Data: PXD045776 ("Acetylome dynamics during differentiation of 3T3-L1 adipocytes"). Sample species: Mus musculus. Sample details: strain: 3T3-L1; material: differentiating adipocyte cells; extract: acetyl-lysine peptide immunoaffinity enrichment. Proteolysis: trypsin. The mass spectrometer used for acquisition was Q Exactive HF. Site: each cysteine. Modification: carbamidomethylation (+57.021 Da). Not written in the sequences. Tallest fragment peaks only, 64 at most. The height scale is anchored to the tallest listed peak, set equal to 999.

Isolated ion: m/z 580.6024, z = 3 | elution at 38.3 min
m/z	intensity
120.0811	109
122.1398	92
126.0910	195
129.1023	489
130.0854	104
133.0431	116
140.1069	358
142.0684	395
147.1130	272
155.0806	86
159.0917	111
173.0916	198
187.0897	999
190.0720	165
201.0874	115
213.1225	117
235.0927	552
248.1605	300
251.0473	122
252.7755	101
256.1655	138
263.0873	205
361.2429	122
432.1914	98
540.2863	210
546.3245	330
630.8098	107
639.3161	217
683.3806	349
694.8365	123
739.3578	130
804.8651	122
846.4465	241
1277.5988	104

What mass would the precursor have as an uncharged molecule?
1738.785 Da, which is the difference m/z − 1.00728 multiplied by 3.

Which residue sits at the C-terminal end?
Lysine, written K.

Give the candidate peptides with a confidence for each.
- MMAECSK(+56.03)YHGQLTK (90%)

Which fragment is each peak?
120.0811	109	none
122.1398	92	none
126.0910	195	none
129.1023	489	y1-H2O+
130.0854	104	y1-NH3+
133.0431	116	imm. C(cam)
140.1069	358	none
142.0684	395	none
147.1130	272	y1+
155.0806	86	none
159.0917	111	none
173.0916	198	internal AE-CO
187.0897	999	none
190.0720	165	none
201.0874	115	internal AE
213.1225	117	none
235.0927	552	a2+
248.1605	300	y2+
251.0473	122	none
252.7755	101	none
256.1655	138	none
263.0873	205	b2+
361.2429	122	y3+
432.1914	98	internal CSK(+56.03)
540.2863	210	none
546.3245	330	y5+
630.8098	107	y10-NH3++
639.3161	217	y10++
683.3806	349	y6+
694.8365	123	y11-H2O++
739.3578	130	y12++
804.8651	122	none
846.4465	241	y7+
1277.5988	104	none

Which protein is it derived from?
Carnitine O-palmitoyltransferase 2, mitochondrial (Cpt2, P52825), residues 531 to 544.

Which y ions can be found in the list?
y1, y2, y3, y5, y6, y7, y10 and y12.